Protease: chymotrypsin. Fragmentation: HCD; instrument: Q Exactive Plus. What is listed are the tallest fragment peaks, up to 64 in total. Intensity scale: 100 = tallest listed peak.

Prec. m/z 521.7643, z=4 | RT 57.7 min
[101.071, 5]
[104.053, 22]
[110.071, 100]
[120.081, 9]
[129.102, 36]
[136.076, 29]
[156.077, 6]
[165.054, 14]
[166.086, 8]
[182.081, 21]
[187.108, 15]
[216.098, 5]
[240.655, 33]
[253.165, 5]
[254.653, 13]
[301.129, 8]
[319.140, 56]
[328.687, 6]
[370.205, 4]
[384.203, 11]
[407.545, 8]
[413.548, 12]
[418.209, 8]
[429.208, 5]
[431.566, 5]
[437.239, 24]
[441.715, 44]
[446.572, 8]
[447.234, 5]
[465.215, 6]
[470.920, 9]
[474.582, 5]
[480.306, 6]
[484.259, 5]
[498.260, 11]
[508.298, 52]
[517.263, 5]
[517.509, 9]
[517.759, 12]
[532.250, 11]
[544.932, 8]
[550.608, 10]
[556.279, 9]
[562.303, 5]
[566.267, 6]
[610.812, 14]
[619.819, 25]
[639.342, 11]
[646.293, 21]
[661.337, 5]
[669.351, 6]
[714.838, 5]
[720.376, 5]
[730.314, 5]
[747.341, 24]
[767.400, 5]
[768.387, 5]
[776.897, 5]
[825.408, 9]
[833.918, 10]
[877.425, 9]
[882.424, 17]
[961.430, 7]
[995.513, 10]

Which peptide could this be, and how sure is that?
  IRTHMQDLKDVTNNVHY (secure, 99%)

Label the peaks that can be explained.
182.081	y1
319.140	y2
418.209	y3
532.250	y4
646.293	y5
747.341	y6
961.430	y8
429.208	y14 4+
508.298	b4
254.653	b4 2+
639.342	b5
767.400	b6
384.203	b6 2+
882.424	b7
441.715	b7 2+
995.513	b8
498.260	b8 2+
562.303	b9 2+
619.819	b10 2+
413.548	b10 3+
669.351	b11 2+
446.572	b11 3+
776.897	b13 2+
833.918	b14 2+
556.279	b14 3+
301.129	y2-H2O
730.314	y6-NH3
714.838	y12-NH3 2+
253.165	b2-NH3
610.812	b10-H2O 2+
768.387	b13-NH3 2+
825.408	b14-NH3 2+
480.306	a4
517.263	p-H2O 4+
517.509	p-NH3 4+
216.098	internal-TN
101.071	imm. Q
104.053	imm. M
110.071	imm. H
136.076	imm. Y
517.759	p-NH3 4+ isotope